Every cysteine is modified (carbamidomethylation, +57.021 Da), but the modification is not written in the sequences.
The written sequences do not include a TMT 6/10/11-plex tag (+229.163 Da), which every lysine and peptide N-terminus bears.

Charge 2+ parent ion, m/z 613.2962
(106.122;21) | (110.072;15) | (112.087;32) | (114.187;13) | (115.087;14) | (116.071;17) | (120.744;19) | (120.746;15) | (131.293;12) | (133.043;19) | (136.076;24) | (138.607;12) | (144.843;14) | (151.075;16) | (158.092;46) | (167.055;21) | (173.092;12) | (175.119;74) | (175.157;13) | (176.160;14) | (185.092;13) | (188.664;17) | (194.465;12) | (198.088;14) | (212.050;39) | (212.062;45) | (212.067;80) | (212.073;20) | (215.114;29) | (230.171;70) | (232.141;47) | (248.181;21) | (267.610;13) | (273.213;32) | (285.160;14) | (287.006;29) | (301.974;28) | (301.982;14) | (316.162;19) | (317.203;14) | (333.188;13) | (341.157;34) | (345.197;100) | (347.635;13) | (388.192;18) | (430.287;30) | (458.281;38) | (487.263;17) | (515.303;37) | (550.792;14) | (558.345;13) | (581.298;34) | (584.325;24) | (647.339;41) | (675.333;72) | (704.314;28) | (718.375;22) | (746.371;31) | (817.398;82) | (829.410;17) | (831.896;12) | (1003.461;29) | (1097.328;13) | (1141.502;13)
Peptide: DIGCAM[Oxidation]TGR
Estimated confidence: 99%
Lower-ranked matches: none close
Mods: oxidation on M6
Matched intensity: 53%
Source protein: Proteasome subunit alpha type-6 (Prosalpha1, Q9XZJ4)
Observed mass: 1224.578 Da
Matched peaks:
R-NH3 immonium: 112.087
C(cam) immonium: 133.043
y1-NH3: 158.092
y1: 175.119
y2-NH3: 215.114
tag ion: 230.171
y2: 232.141
y3-NH3: 316.162
a1: 317.203
y3: 333.188
b1: 345.197
y6-NH3(2+): 347.635
a2: 430.287
b2: 458.281
y5-CH4SO: 487.263
b3: 515.303
prec-CH4SO(2+): 581.298
a4: 647.339
b4: 675.333
y7-CH4SO: 704.314
a5: 718.375
b5: 746.371
y8-CH4SO: 817.398
b6-CH4SO: 829.410

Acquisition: Taxon: Drosophila melanogaster. Sample conditions: material: whole embryos; time: 3-5 h after egg laying (post-MZT); extract: iPOND streptavidin pull-down of EdU-labelled nascent chromatin; multiplexed conditions: EdU pulse and thymidine chase replicates. The proteins were cleaved with trypsin. Which fragmentation method? HCD.